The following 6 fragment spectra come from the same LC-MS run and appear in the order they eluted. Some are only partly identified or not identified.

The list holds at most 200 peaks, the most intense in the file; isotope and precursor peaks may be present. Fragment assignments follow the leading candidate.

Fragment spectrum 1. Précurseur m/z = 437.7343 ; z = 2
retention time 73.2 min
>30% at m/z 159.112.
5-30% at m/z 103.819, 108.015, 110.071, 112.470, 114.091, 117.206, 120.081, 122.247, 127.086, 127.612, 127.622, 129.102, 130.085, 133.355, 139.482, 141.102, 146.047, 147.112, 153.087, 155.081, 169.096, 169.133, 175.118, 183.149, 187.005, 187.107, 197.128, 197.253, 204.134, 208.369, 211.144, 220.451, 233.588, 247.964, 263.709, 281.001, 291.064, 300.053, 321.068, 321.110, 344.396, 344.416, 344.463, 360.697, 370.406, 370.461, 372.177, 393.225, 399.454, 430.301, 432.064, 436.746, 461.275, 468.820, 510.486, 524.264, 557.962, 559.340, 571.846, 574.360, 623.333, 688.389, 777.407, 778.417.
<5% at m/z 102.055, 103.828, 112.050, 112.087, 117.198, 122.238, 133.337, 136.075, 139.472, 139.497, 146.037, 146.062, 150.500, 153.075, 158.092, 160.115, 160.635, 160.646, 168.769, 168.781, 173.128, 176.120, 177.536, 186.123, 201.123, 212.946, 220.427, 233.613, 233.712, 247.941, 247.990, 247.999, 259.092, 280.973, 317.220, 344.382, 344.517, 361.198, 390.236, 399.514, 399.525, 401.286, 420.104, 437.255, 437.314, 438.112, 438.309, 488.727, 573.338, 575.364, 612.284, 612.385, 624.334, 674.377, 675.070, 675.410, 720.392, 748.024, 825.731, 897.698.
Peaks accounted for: 175.118 = y(1), 393.225 = y(3), 524.264 = y(4), 623.333 = y(5), 720.392 = y(6), 360.697 = y(6) 2+, 777.407 = y(7), 155.081 = b(2), 158.092 = y(1)-NH3, 127.086 = a(2), 112.087 = Imm-R-NH3, 120.081 = Imm-F, 176.120 = y(1) isotope, 361.198 = y(6) 2+ isotope, 624.334 = y(5) isotope, 778.417 = y(7) isotope
First choice: PGPVMAFR
Est. probability: 90%
Mass error: +1.1 ppm
Bonds covered: 6 of 7
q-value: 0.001

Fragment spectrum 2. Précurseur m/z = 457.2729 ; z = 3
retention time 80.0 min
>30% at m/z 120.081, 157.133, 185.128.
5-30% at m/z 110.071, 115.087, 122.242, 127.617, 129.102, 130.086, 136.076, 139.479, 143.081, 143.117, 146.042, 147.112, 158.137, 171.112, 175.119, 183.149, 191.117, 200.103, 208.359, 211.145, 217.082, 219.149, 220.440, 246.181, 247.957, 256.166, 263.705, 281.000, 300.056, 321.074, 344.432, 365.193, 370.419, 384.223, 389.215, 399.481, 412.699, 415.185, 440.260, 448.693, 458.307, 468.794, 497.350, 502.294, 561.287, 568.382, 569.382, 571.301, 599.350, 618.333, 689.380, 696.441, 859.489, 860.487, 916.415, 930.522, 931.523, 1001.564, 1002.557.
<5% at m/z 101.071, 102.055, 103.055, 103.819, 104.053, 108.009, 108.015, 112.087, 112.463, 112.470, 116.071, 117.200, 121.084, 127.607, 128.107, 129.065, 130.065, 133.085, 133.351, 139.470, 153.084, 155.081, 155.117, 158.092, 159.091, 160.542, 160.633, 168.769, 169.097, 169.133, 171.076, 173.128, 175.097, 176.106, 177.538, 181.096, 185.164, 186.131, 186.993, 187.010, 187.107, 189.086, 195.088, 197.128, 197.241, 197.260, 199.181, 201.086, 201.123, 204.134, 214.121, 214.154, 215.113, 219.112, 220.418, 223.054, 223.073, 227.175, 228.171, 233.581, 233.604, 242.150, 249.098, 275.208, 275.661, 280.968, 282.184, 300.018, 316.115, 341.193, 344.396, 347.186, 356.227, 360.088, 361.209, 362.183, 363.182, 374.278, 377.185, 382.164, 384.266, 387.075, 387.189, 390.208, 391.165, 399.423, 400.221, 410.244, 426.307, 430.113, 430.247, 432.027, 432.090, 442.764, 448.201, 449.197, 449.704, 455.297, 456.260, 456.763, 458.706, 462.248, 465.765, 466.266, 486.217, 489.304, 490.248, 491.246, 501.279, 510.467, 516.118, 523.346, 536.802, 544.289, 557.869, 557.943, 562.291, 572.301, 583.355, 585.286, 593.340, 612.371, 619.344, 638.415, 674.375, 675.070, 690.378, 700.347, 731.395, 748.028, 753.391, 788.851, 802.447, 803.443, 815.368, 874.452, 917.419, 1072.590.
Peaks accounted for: nothing assigned
First choice: no reliable match

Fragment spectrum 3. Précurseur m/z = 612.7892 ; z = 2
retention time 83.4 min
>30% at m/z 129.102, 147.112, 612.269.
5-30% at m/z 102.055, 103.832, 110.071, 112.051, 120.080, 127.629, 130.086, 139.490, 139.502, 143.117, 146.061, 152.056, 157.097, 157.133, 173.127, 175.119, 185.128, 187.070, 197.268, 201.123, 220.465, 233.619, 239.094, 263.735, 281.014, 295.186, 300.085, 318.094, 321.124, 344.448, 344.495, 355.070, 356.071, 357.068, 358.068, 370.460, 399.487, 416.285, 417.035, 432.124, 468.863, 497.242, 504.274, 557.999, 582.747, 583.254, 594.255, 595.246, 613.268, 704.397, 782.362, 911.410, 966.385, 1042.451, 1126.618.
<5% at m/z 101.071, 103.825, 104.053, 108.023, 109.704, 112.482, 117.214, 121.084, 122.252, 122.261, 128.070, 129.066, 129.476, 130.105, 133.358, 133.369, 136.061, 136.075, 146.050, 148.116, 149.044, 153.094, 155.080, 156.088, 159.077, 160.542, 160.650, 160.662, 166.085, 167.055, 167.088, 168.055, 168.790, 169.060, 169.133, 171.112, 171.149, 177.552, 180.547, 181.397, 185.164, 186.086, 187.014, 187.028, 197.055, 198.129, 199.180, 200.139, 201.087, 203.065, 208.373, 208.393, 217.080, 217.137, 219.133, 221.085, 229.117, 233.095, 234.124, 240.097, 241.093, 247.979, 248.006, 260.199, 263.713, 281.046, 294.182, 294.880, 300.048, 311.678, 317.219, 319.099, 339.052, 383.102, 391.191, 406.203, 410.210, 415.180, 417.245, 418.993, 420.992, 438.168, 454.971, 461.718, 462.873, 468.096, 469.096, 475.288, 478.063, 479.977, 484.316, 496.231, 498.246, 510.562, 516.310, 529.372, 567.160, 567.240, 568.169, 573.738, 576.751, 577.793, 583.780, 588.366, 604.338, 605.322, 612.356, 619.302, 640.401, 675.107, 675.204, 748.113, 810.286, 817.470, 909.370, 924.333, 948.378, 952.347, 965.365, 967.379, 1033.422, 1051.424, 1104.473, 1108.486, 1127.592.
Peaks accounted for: 147.112 = y(1), 260.199 = y(2), 317.219 = y(3), 416.285 = y(4), 529.372 = y(5), 157.097 = b(2), 339.052 = b(3), 468.096 = b(4), 567.160 = b(5), 965.365 = b(9), 130.086 = y(1)-NH3, 640.401 = y(6)-H2O, 1108.486 = y(10)-NH3, 129.102 = a(2), 102.055 = Imm-E, 130.105 = a(2) isotope, 148.116 = y(1) isotope
First choice: VGEEVEIVGIK plus an iron(III) ion in place of three protons (+52.911 Da), site not determined
Est. probability: 75%
Close rivals: something else (25%)

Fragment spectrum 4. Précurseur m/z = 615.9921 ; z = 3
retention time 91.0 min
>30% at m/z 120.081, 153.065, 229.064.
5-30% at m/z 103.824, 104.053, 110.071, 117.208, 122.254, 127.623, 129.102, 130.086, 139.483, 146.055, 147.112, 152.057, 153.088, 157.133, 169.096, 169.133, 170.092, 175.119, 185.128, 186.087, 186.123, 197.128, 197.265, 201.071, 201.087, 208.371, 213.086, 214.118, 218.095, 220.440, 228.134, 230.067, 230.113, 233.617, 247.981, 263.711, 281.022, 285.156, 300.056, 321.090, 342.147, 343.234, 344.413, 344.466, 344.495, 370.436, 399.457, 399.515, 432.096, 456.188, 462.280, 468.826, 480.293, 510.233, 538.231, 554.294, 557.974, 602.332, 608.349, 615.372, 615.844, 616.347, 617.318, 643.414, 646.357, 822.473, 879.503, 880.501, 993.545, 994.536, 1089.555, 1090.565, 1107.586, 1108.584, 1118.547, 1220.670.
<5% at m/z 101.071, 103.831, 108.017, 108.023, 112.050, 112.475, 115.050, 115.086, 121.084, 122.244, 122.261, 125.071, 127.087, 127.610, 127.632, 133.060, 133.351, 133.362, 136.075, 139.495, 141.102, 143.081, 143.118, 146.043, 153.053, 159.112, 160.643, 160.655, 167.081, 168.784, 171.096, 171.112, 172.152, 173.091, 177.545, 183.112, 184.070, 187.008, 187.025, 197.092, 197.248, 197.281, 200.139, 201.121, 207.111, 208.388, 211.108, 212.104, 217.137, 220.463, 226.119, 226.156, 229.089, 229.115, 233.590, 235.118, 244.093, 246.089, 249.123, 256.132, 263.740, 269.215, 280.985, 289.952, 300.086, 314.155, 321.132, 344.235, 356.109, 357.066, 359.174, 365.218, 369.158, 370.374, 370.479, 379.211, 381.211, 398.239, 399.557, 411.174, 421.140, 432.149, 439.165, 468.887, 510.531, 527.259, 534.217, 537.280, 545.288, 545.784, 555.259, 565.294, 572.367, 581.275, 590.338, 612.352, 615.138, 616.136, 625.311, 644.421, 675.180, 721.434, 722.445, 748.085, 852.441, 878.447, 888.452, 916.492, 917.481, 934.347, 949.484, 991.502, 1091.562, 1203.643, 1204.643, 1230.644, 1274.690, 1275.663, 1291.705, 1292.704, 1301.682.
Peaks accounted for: nothing assigned
First choice: not identified

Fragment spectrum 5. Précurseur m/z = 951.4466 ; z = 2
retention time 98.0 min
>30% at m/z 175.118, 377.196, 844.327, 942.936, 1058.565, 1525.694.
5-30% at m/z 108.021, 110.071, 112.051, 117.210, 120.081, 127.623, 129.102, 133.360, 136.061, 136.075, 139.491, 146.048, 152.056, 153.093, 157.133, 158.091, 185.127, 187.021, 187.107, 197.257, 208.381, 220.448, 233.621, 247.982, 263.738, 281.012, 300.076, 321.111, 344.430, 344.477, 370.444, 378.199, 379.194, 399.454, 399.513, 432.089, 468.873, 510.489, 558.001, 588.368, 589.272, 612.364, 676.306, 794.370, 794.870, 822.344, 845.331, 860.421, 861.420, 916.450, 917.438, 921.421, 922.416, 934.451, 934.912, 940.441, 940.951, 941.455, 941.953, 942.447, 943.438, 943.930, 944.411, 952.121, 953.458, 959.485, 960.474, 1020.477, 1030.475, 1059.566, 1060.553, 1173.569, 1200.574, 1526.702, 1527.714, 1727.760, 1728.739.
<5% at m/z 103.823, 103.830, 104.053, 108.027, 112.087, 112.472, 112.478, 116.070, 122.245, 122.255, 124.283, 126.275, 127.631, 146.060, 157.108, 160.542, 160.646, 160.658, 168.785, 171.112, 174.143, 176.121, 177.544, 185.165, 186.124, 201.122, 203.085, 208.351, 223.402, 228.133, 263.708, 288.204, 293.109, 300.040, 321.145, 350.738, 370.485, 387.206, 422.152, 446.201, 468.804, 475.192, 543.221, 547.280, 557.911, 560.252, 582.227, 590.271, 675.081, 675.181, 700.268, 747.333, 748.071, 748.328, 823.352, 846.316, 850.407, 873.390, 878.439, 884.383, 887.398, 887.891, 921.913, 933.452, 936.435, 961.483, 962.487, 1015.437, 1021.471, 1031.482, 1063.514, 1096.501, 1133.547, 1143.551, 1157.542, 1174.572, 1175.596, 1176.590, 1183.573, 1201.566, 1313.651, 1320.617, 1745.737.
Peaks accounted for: 175.118 = y(1), 377.196 = y(3), 589.272 = y(5), 676.306 = y(6), 747.333 = y(7), 860.421 = y(8), 959.485 = y(9), 1058.565 = y(10), 794.370 = y(14) 2+, 887.398 = y(16) 2+, 186.124 = b(2), 446.201 = b(4), 560.252 = b(5), 844.327 = b(7), 1525.694 = b(14), 1727.760 = b(16), 157.108 = y(1)-H2O, 158.091 = y(1)-NH3, 475.192 = y(4)-NH3, 543.221 = b(5)-NH3, 942.447 = precursor-H2O 2+, 942.936 = precursor-NH3 2+, 157.133 = internal IA-CO, 185.127 = internal IA, 203.085 = internal AM, 104.053 = Imm-M, 112.087 = Imm-R-NH3, 120.081 = Imm-F, 176.121 = y(1) isotope, 378.199 = y(3) isotope, 590.271 = y(5) isotope, 794.870 = y(14) 2+ isotope, 845.331 = b(7) isotope, 861.420 = y(8) isotope, 943.438 = precursor-NH3 2+ isotope, 1059.566 = y(10) isotope, 1526.702 = b(14) isotope, 1527.714 = b(14) 2nd isotope
First choice: KGEMNFDVVIASPDAMR with a sodium ion in place of a proton (+21.982 Da); the site is not settled
Est. probability: 90%

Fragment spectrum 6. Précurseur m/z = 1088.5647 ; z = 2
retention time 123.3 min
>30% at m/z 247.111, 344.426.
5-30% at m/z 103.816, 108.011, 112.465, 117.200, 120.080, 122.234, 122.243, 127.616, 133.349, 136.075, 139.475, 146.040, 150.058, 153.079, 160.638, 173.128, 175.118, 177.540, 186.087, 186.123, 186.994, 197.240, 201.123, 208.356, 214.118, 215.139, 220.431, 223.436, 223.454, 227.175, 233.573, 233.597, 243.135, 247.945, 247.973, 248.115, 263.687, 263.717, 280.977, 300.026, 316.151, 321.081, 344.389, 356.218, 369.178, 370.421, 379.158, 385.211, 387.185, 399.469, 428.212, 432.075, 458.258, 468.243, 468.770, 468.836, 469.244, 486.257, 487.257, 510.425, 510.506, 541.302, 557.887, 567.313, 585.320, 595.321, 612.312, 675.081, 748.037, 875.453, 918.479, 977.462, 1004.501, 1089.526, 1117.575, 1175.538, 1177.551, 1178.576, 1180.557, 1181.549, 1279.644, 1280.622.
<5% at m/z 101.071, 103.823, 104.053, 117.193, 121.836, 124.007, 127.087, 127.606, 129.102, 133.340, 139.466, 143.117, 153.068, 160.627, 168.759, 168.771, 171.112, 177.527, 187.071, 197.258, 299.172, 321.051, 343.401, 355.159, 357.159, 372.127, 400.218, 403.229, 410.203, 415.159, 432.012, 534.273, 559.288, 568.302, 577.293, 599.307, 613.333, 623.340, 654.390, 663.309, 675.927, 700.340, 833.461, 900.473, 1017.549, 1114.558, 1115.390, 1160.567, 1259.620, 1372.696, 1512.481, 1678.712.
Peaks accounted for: 150.058 = y(1), 247.111 = y(2), 201.123 = b(2), 316.151 = b(3), 387.185 = b(4), 486.257 = b(5), 585.320 = b(6), 700.340 = b(7), 900.473 = b(9), 1177.551 = b(11), 357.159 = y(3)-H2O, 415.159 = y(4)-NH3, 369.178 = b(4)-H2O, 468.243 = b(5)-H2O, 567.313 = b(6)-H2O, 1160.567 = b(11)-NH3, 1259.620 = b(12)-NH3, 1372.696 = b(13)-NH3, 173.128 = a(2), 458.258 = a(5), 299.172 = internal LGQ, 356.218 = internal LLE, 379.158 = internal TNY, 428.212 = internal ELGQ, 101.071 = Imm-Q, 104.053 = Imm-M, 136.075 = Imm-Y, 248.115 = y(2) isotope, 469.244 = b(5)-H2O isotope, 487.257 = b(5) isotope
First choice: SIDAVVDVTNYVLLELGQPM
Est. probability: 90%
Mass error: +0.7 ppm
Bonds covered: 10 of 19
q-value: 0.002

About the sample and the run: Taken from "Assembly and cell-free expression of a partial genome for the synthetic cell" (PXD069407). A multicistronic plasmid carrying several genes relevant to a synthetic cell, forming a partial minimal genome, was expressed in the recombinant PURE cell-free system. Sample conditions: material: cell-free expression reaction (PURE system); time: 16 h at 37 °C; extract: tryptic digest. For digestion, trypsin was used. Run on Q Exactive.